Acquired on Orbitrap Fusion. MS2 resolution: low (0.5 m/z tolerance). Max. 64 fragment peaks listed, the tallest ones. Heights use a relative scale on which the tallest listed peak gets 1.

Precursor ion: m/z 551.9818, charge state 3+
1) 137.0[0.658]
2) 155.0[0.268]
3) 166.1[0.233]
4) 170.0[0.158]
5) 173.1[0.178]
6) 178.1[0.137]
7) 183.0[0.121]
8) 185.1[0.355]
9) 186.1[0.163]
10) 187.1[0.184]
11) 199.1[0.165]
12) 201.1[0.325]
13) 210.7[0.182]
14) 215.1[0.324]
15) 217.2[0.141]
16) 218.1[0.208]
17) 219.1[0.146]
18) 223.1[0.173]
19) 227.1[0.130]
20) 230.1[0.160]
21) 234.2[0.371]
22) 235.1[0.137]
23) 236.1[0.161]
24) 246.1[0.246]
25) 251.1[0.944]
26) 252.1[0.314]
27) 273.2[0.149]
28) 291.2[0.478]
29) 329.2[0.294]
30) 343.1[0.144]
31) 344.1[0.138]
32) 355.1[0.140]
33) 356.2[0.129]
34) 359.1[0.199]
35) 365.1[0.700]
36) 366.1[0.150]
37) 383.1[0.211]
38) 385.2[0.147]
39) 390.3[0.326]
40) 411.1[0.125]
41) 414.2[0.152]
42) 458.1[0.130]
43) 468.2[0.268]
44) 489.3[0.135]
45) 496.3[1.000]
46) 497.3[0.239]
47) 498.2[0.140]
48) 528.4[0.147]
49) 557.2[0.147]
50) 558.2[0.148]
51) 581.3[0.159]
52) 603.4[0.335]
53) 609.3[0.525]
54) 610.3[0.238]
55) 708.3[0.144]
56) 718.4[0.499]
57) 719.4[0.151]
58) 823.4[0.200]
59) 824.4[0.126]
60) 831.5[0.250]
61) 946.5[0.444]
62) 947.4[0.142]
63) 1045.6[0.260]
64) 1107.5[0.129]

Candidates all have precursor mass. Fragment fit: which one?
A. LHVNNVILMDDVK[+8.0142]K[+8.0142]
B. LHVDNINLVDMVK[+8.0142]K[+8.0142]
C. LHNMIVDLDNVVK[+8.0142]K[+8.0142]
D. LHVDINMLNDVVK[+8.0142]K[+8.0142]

C, namely LHNMIVDLDNVVK[+8.0142]K[+8.0142]. Match counts for b and y ions: 5 for A, 4 for B, 17 for C and 8 for D.

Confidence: 99%
Peak labels: b4 = 496.3, b2 = 251.1, b3 = 365.1, y1-H2O = 137.0, b5 = 609.3, y6 = 718.4, y2 = 291.2, y8 = 946.5, y5 = 603.4, y3 = 390.3, y1 = 155.0, y9 = 1045.6, y7 = 831.5, b4 isotope = 497.3, b5 isotope = 610.3, b7 = 823.4, a2 = 223.1, a5 = 581.3, y6 isotope = 719.4, b3 isotope = 366.1, y2-H2O = 273.2, b6 = 708.3, y8 isotope = 947.4, y4 = 489.3, b7 isotope = 824.4, b3 2+ = 183.0